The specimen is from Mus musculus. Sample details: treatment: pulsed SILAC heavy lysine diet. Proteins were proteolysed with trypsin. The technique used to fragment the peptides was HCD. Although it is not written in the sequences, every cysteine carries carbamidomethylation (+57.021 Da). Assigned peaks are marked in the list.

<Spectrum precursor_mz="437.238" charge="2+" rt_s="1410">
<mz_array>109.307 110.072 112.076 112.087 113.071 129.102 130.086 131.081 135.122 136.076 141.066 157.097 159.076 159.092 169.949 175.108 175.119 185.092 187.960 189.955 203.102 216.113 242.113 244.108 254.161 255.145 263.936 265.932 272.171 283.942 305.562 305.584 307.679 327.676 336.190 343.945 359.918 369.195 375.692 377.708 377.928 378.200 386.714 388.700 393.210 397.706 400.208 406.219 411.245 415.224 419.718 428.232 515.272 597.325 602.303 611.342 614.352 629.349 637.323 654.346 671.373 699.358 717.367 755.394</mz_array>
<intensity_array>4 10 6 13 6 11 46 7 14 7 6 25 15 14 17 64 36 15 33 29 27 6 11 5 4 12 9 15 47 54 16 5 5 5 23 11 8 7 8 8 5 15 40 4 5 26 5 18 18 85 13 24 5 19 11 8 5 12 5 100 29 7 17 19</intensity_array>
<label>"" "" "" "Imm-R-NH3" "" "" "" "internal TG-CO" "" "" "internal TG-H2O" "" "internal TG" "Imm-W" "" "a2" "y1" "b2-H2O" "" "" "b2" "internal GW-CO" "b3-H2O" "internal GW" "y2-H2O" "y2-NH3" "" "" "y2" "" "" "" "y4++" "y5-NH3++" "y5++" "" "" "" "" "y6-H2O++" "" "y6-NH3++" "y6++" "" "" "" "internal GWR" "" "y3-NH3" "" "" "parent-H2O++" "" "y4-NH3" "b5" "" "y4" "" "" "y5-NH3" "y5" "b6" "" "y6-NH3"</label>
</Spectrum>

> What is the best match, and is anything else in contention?
TTGWRPR
Confidence in the match: very strong

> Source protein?
EMILIN-3 (Emilin3, P59900), residues 42 to 48.

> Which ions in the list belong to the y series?
y1, y2, y4, y5 and y6.

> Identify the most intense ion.
The ion y5-NH3 gives the peak at m/z 654.346; it corresponds to the last 5 residues (GWRPR), charge 1+ after loss of ammonia.

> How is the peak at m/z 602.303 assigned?
m/z 602.303: b5, the first 5 residues (TTGWR), charge 1+.